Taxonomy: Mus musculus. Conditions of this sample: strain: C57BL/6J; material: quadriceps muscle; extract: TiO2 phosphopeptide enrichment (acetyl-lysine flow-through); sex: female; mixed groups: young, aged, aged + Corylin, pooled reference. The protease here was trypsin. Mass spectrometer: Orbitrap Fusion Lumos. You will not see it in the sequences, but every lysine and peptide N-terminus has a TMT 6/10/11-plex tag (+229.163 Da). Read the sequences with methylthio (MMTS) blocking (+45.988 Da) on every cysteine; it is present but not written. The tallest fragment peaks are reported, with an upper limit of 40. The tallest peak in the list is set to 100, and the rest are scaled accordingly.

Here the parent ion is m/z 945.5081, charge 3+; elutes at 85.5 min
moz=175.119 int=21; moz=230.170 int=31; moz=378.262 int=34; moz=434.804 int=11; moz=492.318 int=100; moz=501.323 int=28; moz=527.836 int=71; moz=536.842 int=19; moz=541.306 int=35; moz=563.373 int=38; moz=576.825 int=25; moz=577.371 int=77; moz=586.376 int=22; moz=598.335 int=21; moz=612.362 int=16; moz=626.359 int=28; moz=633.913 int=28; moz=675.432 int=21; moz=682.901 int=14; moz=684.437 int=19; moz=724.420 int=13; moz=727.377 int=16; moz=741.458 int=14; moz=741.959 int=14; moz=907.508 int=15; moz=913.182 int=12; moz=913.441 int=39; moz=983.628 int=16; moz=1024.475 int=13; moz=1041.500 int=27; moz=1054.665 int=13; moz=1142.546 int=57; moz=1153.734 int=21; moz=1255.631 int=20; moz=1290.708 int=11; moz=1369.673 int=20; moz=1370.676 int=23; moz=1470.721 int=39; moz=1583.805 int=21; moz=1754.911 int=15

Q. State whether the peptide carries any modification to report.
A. Yes, the peptide is modified: phosphorylation on S3.

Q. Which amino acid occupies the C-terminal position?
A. The residue is arginine (R).

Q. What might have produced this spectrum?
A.
1. VKS[Phospho]LDAVITNLTQGEEYLFR: confident

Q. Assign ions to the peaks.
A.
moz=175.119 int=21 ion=y1; moz=230.170 int=31 ion=cleaved tag; moz=378.262 int=34 ion=b3-H3PO4 2+; moz=434.804 int=11 ion=b4-H3PO4 2+; moz=492.318 int=100 ion=b5-H3PO4 2+; moz=501.323 int=28 ion=?; moz=527.836 int=71 ion=b6-H3PO4 2+; moz=536.842 int=19 ion=?; moz=541.306 int=35 ion=b5 2+; moz=563.373 int=38 ion=?; moz=576.825 int=25 ion=b6 2+; moz=577.371 int=77 ion=b7-H3PO4 2+; moz=586.376 int=22 ion=?; moz=598.335 int=21 ion=y4; moz=612.362 int=16 ion=?; moz=626.359 int=28 ion=b7 2+; moz=633.913 int=28 ion=b8-H3PO4 2+; moz=675.432 int=21 ion=?; moz=682.901 int=14 ion=b8 2+; moz=684.437 int=19 ion=b9-H3PO4 2+; moz=724.420 int=13 ion=b9-H2O 2+; moz=727.377 int=16 ion=y5; moz=741.458 int=14 ion=b10-H3PO4 2+; moz=741.959 int=14 ion=b10-H3PO4 2+ isotope; moz=907.508 int=15 ion=?; moz=913.182 int=12 ion=?; moz=913.441 int=39 ion=y7; moz=983.628 int=16 ion=b5-H3PO4; moz=1024.475 int=13 ion=y8-NH3; moz=1041.500 int=27 ion=y8; moz=1054.665 int=13 ion=b6-H3PO4; moz=1142.546 int=57 ion=y9; moz=1153.734 int=21 ion=b7-H3PO4; moz=1255.631 int=20 ion=y10; moz=1290.708 int=11 ion=?; moz=1369.673 int=20 ion=y11; moz=1370.676 int=23 ion=y11 isotope; moz=1470.721 int=39 ion=y12; moz=1583.805 int=21 ion=y13; moz=1754.911 int=15 ion=?

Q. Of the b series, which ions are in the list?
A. b5, b6, b7 and b8.

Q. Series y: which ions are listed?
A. y1, y4, y5, y7, y8, y9, y10, y11, y12 and y13.

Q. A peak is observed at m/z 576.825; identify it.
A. The peak at m/z 576.825 is the ion b6 2+, which here means the first 6 residues (VKSLDA), charge 2+.